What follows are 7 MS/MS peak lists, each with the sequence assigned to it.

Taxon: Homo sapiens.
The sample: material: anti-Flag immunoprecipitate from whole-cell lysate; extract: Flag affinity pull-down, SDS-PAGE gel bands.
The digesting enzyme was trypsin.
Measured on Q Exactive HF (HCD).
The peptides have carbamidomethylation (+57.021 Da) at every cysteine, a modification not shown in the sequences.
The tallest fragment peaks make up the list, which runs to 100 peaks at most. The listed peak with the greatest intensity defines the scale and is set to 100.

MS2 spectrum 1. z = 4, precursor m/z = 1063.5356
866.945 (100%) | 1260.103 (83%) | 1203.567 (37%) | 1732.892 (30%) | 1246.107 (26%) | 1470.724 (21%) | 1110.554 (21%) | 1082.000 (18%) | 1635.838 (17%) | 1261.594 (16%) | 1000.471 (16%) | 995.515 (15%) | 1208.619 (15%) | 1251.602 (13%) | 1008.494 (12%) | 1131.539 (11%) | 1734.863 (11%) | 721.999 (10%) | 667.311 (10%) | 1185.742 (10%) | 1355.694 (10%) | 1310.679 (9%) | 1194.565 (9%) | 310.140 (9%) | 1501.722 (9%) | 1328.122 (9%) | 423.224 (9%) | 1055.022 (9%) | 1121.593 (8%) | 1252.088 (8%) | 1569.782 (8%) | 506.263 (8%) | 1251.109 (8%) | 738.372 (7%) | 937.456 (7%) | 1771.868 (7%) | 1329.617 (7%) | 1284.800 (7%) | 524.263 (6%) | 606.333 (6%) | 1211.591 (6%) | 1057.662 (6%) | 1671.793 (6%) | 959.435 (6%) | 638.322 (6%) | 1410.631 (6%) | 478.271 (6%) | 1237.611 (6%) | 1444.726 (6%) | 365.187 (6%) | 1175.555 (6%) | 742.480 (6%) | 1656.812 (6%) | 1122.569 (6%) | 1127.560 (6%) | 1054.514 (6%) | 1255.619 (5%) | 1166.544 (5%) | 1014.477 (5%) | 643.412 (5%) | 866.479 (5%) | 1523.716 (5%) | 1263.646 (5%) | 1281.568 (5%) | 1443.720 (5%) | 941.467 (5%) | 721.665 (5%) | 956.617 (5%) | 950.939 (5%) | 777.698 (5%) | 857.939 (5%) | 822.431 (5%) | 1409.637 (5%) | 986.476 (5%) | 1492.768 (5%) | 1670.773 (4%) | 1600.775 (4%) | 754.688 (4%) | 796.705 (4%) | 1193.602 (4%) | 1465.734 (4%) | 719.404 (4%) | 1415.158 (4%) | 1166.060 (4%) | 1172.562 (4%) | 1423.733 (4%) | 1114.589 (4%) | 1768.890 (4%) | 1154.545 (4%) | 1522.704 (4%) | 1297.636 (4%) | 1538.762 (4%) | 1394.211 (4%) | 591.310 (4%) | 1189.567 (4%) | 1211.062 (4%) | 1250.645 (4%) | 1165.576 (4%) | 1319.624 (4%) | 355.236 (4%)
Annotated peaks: 365.19 is y3+ +MSK; 478.27 is y4+ +L; 606.33 is y5+ +Q; 719.40 is y6+ +I; 866.48 is y7+ +F; 995.52 is y8+ +E; 1110.55 is y9+ +D; 1310.68 is y11+ +TV; 1423.73 is y12+ +I; 1538.76 is y13+ +D; 1635.84 is y14+ +P; 1732.89 is y15+ +P; 866.95 is y15++; 950.94 is b16++; 1000.47 is b17++ +V; 667.31 is b17+++; 1082.00 is b18++ +Y; 721.67 is b18+++; 1131.54 is b19++ +V; 754.69 is b19+++; 1203.57 is b21++ +SG; 1260.10 is b22++ +L; 857.94 is y15-H2O++; 1154.55 is b10-NH3+; 1166.06 is b20-H2O++; 1166.54 is b20-NH3++; 1194.57 is b21-H2O++; 1251.11 is b22-H2O++; 1251.60 is b22-NH3++; 310.14 is int PPD; 355.24 is int IQL; 423.22 is int LPPD; 722.00 is b18+++ iso1
Match: KAESGWFHVEEDRNTNVYVSGLPPDITVDEFIQLMSK
Confidence in the match: 90%

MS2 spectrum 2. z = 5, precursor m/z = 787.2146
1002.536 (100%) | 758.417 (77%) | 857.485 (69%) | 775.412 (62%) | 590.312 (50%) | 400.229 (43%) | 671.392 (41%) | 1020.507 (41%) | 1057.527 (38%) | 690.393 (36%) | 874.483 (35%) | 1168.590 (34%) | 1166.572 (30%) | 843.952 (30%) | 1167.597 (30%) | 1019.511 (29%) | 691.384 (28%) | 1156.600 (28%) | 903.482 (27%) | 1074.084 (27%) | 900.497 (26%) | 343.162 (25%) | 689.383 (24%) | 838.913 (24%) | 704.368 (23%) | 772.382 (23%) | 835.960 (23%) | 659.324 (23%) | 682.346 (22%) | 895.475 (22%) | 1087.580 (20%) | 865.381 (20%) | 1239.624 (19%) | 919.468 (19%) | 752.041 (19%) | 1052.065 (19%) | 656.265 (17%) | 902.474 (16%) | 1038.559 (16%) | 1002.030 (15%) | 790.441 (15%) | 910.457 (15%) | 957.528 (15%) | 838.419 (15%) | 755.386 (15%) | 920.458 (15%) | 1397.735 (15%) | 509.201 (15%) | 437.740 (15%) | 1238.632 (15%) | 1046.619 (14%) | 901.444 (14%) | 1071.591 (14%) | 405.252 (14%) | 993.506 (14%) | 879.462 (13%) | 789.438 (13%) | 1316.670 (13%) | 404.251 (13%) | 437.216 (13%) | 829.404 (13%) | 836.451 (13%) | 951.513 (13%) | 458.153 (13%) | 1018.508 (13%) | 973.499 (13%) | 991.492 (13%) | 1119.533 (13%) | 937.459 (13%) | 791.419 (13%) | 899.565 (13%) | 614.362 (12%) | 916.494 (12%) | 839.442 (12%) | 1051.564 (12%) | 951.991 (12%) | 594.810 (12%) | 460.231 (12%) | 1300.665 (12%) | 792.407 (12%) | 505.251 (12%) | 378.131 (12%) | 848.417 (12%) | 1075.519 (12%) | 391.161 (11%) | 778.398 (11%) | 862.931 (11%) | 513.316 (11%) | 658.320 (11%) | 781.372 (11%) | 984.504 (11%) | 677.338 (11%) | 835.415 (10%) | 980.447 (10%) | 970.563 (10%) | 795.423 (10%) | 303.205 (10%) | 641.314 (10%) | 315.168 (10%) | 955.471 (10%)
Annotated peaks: 400.23 is y3+ +PQR; 513.32 is y4+ +L; 614.36 is y5+ +T; 671.39 is y6+ +G; 758.42 is y7+ +S; 857.49 is y8+ +V; 970.56 is y9+ +I; 1300.67 is y12+ +NDT; 437.22 is b4+; 704.37 is b7+ +PGL; 775.41 is b8+ +A; 874.48 is b9+ +V; 437.74 is b9++; 1002.54 is b10+ +Q; 594.81 is b11++ +W; 1316.67 is b13+ +GA; 879.46 is b18++; 792.41 is b16-H2O++
Match: HEGLPGLAVQWGAIGDVGILVETMSTNDTIVSGTLPQR
Confidence in the match: 90%

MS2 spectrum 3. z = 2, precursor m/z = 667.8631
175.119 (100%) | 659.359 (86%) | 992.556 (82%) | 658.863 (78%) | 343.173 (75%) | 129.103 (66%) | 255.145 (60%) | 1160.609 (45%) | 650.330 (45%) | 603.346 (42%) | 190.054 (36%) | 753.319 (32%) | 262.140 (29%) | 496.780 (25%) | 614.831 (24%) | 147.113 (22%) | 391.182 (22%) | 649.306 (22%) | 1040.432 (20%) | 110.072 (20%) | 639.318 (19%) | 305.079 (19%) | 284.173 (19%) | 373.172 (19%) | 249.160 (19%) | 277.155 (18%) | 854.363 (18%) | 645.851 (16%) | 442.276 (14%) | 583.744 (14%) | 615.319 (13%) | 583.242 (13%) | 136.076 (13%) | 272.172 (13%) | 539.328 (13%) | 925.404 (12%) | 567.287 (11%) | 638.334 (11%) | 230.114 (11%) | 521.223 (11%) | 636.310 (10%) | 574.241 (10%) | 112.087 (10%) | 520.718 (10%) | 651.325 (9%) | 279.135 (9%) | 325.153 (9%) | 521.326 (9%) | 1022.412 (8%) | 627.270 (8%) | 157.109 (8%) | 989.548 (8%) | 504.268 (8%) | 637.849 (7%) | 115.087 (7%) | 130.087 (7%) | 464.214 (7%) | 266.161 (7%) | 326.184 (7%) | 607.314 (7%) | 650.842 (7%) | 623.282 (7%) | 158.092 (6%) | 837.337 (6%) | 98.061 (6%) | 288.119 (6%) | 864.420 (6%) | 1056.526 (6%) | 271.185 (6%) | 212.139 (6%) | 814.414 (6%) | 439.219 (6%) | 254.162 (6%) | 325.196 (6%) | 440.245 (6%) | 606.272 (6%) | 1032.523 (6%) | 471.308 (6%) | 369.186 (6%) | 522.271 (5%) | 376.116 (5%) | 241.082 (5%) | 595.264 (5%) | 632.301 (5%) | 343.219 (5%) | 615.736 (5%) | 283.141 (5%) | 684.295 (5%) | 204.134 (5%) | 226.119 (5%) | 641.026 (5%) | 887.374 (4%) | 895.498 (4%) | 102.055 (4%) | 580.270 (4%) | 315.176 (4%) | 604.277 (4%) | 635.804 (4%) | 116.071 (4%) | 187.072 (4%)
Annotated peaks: 175.12 is y1+ +R; 471.31 is y4+ +PAK; 895.50 is y8+; 992.56 is y9+ +P; 496.78 is y9++; 603.35 is y11++ +GR; 187.07 is b2+ +EG; 343.17 is b3+ +R; 864.42 is b8+; 1032.52 is b10+ +PA; 1160.61 is b11+ +K; 157.11 is y1-H2O+; 158.09 is y1-NH3+; 649.31 is b6-NH3+; 325.15 is b6-NH3++; 102.06 is a1+; 315.18 is a3+; 658.86 is p-H2O++; 659.36 is p-NH3++; 112.09 is imm. R-NH3
Match: EGRPPEPTPAKR
Confidence in the match: 95%

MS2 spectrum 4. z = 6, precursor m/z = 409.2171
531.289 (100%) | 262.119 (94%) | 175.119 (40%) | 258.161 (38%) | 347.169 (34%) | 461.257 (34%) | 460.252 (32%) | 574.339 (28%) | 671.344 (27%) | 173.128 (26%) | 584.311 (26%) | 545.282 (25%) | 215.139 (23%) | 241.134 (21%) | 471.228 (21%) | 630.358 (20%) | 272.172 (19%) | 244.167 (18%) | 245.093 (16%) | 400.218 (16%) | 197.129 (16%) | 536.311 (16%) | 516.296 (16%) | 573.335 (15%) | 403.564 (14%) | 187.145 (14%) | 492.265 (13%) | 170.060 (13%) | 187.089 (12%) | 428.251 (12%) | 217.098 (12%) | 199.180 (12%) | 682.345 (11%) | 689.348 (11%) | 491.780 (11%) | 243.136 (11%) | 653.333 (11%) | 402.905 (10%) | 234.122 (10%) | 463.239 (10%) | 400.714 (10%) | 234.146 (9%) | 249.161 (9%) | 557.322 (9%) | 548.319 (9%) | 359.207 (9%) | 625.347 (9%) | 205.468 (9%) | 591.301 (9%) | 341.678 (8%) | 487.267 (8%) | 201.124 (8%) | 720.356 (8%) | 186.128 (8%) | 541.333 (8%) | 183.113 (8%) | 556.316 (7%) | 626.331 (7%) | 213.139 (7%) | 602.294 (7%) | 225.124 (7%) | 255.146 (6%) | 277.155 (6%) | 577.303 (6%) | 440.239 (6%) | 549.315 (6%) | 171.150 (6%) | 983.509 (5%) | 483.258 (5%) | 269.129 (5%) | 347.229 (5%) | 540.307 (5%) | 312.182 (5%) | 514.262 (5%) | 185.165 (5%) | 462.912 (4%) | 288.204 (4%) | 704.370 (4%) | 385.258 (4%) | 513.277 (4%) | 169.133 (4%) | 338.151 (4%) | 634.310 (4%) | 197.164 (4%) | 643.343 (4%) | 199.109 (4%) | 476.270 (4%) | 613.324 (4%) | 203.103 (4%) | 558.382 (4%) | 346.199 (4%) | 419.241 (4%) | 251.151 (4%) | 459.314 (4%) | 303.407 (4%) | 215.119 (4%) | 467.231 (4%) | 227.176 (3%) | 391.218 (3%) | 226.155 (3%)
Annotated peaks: 175.12 is y1+ +R; 272.17 is y2+ +P; 359.21 is y3+ +S; 545.28 is y4+ +W; 682.35 is y5+ +H; 341.68 is y5++; 983.51 is y8+ +STL; 492.27 is y8++; 201.12 is b2+ +TV; 255.15 is y2-NH3+; 483.26 is y8-H2O++; 183.11 is b2-H2O+; 720.36 is b7-H2O+; 173.13 is a2+; 613.32 is p++++
Match: TVVTEHALHQHTISTLHWSPR
Confidence in the match: 90%

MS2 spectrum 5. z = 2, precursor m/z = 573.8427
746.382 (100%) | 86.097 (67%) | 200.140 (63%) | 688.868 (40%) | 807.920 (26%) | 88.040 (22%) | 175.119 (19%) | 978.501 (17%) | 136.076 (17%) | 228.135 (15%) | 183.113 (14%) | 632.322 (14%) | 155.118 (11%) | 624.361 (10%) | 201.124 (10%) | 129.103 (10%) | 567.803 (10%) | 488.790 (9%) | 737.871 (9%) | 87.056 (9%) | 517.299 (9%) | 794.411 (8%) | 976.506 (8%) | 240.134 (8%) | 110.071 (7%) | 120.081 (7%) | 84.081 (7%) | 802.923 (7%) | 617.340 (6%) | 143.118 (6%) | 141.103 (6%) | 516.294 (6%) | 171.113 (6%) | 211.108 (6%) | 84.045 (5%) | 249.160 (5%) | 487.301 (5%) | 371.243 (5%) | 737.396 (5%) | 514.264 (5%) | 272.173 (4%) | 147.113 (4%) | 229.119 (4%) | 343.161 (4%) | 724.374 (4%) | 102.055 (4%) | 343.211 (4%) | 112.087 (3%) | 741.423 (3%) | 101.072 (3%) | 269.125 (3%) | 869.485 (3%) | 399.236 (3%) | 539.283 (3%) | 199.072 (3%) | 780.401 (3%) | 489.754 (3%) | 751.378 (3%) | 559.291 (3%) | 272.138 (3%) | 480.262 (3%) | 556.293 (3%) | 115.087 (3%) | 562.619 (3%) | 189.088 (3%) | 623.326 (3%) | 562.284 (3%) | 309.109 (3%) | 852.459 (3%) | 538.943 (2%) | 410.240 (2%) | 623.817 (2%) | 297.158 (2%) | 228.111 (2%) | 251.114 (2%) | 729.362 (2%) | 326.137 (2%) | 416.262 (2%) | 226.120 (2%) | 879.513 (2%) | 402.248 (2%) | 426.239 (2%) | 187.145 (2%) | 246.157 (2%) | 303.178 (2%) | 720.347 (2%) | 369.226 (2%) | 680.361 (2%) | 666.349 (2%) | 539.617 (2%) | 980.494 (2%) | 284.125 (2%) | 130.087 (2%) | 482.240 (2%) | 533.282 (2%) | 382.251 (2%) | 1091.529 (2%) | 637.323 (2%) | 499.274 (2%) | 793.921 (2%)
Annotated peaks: 175.12 is y1+ +R; 246.16 is y2+ +A; 303.18 is y3+ +G; 416.26 is y4+ +L; 487.30 is y5+ +A; 624.36 is y6+ +H; 369.23 is y7++ +L; 879.51 is y9+ +AA; 488.79 is y10++ +P; 517.30 is y11++ +G; 171.11 is b2+ +LG; 410.24 is b5+ +PAA; 399.24 is y4-NH3+; 143.12 is a2+; 86.10 is imm. L/I; 110.07 is imm. H; 112.09 is imm. R-NH3
Match: LGPAALHALGAR
Confidence in the match: 99%

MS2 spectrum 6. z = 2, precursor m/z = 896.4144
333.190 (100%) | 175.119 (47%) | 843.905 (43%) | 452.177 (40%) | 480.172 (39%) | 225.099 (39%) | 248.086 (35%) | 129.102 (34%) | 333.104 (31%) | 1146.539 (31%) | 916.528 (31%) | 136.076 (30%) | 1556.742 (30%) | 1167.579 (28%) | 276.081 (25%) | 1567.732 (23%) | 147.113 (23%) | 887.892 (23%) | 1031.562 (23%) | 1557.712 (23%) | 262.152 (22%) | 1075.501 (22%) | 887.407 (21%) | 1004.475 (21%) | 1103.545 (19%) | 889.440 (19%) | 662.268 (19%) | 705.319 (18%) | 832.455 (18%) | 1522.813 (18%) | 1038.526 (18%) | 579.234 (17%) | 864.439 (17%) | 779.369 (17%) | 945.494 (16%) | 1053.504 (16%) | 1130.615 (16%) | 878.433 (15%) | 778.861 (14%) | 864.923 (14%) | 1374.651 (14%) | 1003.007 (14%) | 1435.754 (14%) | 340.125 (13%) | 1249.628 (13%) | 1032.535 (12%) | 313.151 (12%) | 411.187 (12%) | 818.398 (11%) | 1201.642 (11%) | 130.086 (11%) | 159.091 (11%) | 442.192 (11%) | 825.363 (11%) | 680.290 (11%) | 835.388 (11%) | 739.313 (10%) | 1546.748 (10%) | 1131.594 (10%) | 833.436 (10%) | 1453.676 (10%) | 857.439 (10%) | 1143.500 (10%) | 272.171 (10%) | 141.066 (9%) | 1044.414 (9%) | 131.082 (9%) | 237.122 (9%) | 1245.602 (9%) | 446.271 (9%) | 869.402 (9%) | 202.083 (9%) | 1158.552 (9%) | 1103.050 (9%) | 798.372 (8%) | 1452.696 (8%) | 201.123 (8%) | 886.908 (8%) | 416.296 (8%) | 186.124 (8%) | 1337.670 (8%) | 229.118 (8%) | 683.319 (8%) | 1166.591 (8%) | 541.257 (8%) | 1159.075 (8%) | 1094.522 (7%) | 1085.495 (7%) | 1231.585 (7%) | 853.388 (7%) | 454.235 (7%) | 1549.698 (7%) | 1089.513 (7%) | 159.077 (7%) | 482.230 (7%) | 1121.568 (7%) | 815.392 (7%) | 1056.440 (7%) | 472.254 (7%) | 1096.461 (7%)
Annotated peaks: 147.11 is y1+ +K; 1053.50 is y9+; 1166.59 is y10+ +I; 1337.67 is y12+ +GN; 1452.70 is y13+ +D; 1567.73 is y14+ +D; 225.10 is b2+ +SH; 340.13 is b3+ +D; 739.31 is b7+; 1096.46 is b10+ +DLE; 129.10 is y1-H2O+; 130.09 is y1-NH3+; 1549.70 is y14-H2O+; 887.41 is p-H2O++; 887.89 is p-NH3++
Match: SHDDGNIDLESDSFLK
Confidence in the match: 90%

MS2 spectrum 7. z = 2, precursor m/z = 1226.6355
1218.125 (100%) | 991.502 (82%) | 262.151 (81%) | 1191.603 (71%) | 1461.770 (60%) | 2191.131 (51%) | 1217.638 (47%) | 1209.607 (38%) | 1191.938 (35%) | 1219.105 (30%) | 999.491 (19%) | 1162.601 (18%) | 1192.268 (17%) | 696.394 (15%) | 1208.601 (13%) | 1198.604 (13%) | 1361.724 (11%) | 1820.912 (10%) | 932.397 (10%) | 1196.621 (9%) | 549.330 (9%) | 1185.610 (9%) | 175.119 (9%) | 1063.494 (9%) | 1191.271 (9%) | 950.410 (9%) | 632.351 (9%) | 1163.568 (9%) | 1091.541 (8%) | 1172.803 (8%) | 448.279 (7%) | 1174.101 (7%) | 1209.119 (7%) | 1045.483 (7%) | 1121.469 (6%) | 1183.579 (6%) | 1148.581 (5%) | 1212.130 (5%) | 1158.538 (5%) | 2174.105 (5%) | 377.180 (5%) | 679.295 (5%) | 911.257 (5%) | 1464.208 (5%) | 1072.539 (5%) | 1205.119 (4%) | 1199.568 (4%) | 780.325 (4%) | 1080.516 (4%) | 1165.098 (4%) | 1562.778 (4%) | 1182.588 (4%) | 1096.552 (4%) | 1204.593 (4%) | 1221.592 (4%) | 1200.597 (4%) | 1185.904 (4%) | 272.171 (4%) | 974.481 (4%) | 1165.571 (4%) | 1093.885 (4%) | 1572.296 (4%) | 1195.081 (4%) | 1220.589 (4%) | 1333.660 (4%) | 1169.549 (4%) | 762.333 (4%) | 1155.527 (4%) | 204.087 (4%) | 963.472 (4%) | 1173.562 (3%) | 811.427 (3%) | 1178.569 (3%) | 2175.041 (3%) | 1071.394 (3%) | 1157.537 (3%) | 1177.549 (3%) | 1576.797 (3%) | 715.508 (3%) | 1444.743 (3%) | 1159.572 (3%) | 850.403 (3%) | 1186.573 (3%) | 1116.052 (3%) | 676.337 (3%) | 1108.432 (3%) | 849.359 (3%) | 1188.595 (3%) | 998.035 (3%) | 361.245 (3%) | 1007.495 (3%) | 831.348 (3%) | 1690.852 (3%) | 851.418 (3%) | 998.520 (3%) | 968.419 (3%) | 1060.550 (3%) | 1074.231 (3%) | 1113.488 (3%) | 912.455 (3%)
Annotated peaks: 175.12 is y1+ +R; 262.15 is y2+ +S; 377.18 is y3+ +D; 676.34 is y6+ +GNK; 850.40 is y8+ +SS; 963.47 is y9+ +L; 1091.54 is y10+ +Q; 1220.59 is y11+ +E; 1333.66 is y12+ +L; 1461.77 is y13+ +K; 1576.80 is y14+ +D; 1820.91 is y16+ +PF; 1096.55 is y19++ +SQR; 632.35 is b5+; 991.50 is b8+ +PFD; 1361.72 is b11+ +KLE; 2191.13 is b19+; 1444.74 is y13-NH3+; 2174.11 is b19-NH3+; 1217.64 is p-H2O++; 1218.13 is p-NH3++; 1221.59 is y11+ iso1
Match: IFSQRPFDKLEQLSSGNKDSR
Confidence in the match: 99%